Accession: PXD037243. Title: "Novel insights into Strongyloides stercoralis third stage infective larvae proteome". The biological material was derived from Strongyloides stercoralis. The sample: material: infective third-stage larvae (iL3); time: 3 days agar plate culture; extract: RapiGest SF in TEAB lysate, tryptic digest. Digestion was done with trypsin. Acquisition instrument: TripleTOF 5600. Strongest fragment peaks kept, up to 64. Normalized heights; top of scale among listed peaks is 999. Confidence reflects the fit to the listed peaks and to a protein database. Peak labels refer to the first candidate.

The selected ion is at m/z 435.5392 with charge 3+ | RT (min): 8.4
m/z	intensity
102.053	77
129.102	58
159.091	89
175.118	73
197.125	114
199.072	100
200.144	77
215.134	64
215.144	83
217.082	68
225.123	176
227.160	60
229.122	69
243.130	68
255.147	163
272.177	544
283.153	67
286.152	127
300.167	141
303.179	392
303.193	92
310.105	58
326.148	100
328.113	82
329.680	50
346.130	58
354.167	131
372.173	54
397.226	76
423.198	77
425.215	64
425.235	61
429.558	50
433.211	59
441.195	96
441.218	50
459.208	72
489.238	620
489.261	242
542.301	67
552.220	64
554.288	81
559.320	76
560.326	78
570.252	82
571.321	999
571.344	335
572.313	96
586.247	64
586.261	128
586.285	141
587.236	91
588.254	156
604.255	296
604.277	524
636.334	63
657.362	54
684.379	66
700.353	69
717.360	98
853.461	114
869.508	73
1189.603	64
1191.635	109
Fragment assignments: 175.12 = y1 +R; 303.18 = y2 +Q; 489.24 = y4 +GE; 604.28 = y5 +D; 717.36 = y6 +L; 243.13 = b2 +EL; 372.17 = b3 +E; 459.21 = b4 +S; 588.25 = b5 +E; 286.15 = y2-NH3; 586.26 = y5-H2O; 587.24 = y5-NH3; 225.12 = b2-H2O; 354.17 = b3-H2O; 441.20 = b4-H2O; 570.25 = b5-H2O; 102.05 = a1
Assignment: ELESELDGEQR
ID confidence: almost certain
Theoretical neutral mass: 1303.5892 Da; Mass error: +5.0 ppm; Share of listed intensity explained: 34%; Bonds covered: 8 of 10